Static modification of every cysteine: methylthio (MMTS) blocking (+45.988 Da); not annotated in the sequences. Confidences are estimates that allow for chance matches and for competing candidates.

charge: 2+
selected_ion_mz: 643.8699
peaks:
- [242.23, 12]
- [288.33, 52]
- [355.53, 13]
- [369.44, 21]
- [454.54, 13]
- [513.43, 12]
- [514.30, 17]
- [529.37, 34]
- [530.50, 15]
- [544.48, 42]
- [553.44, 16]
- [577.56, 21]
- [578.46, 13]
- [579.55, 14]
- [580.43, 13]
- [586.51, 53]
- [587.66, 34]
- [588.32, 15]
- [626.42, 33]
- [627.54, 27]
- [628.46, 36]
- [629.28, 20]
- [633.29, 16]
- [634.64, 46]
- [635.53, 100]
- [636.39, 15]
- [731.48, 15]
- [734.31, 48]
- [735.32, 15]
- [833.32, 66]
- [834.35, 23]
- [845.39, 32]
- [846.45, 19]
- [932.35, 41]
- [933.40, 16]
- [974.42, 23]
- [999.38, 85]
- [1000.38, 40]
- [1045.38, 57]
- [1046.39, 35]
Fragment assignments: b2 = 242.23, y2 = 288.33, y9-18^2+ or y4-18 = 514.30, b5 = 553.44, precursor-18^2+ = 634.64, y6 = 734.31, y6 isotope = 735.32, y7 = 833.32, y7 isotope = 834.35, y8 = 932.35, y8 isotope = 933.40, b9 = 999.38, b9 isotope = 1000.38, y9 = 1045.38, y9 isotope = 1046.39
Interpretation: IKLVVSDEDIR
How sure: 99%
Modified residues: none | Monoisotopic mass: 1285.7242 Da | Precursor mass error: +0.8 ppm | Share of listed intensity explained: 47% | Bonds covered: 5 of 10 | Organism: Bemisia tabaci | Measured neutral mass: 1285.725 Da | Order taken from the database: I1-K2, S6-D9, I10-R11

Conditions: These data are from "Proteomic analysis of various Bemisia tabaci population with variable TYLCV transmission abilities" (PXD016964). The sample comes from Bemisia tabaci. Experimental condition: material: whole adult insects; medium: cotton seedlings. The proteins had been digested by trypsin. Note that the instrument was LTQ Orbitrap Velos. Expect fragment mass errors of up to 0.5 m/z.